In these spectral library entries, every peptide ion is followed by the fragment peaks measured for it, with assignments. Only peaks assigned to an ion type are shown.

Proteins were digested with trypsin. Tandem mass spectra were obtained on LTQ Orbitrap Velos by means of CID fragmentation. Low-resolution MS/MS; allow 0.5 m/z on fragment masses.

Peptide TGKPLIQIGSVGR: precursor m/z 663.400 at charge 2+
287.13 47 b3
475.32 80 y5
520.50 153 y10^2+
584.55 284 y11^2+
588.41 71 y6
589.40 35 y6 isotope
610.42 124 b6
654.57 248 precursor-18^2+
716.40 200 y7
717.44 79 y7 isotope
738.46 35 b7
829.52 111 y8
830.56 33 y8 isotope
851.50 74 b8
942.64 47 y9
1039.67 999 y10
1040.63 411 y10 isotope
How sure: high, 99%

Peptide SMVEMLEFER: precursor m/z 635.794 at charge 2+
218.99 163 b2
304.15 110 y2
318.15 171 b3
447.20 178 b4
451.21 541 y3
526.83 621 y8^2+
560.26 181 b5-18
562.29 92 y4-18
578.27 370 b5
580.31 904 y4
581.25 130 y4 isotope
626.66 954 precursor-18^2+
673.29 270 b6-18
691.36 519 b6
693.40 808 y5
694.40 95 y5 isotope
820.34 465 b7
824.42 787 y6
825.53 104 y6 isotope
953.51 999 y7
954.48 250 y7 isotope
967.44 198 b8
1052.55 919 y8
1053.62 305 y8 isotope
1096.57 170 b9
How sure: high, 99%

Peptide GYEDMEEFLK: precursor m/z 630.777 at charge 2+
193.12 157 a2
221.02 172 b2
260.19 50 y2
350.15 97 b3
407.27 183 y3
465.23 86 b4
511.79 58 y8-18^2+
520.69 238 y8^2+
536.33 260 y4
537.31 30 y4 isotope
578.29 30 b5-18
596.21 248 b5
602.45 58 y9^2+
621.94 318 precursor-18^2+
665.38 475 y5
666.37 78 y5 isotope
707.33 41 b6-18
725.26 149 b6
726.27 25 b6 isotope
796.47 267 y6
797.45 51 y6 isotope
836.30 39 b7-18
854.35 128 b7
855.38 39 b7 isotope
893.55 27 y7-18
911.46 987 y7
912.48 202 y7 isotope
983.45 25 b8-18
1001.35 163 b8
1002.34 45 b8 isotope
1022.51 111 y8-18
1023.58 41 y8-18 isotope
1040.52 999 y8
1041.57 274 y8 isotope
1096.49 70 b9-18
1114.44 465 b9
1115.46 132 b9 isotope
How sure: high, 99%

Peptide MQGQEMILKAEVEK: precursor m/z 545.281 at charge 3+
260.06 45 b2
501.66 30 y13^3+
531.05 29 y9^2+
595.62 27 y10^2+
659.59 26 y11^2+
688.07 999 y12^2+
703.47 21 y6
752.11 223 y13^2+
816.51 11 y7
How sure: high, 99%

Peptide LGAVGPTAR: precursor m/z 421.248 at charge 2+
171.09 82 b2
228.18 31 y2-18
242.12 156 b3
313.22 331 a4
336.29 112 y7^2+
341.20 354 b4
364.87 23 y8^2+
370.29 60 a5
398.23 207 b5
399.32 44 b5 isotope
412.00 151 precursor-18^2+
444.28 370 y4
445.32 44 y4 isotope
501.31 999 y5
502.26 168 y5 isotope
600.42 249 y6
601.48 47 y6 isotope
671.46 120 y7
672.52 24 y7 isotope
728.45 75 y8
729.52 26 y8 isotope
How sure: high, 99%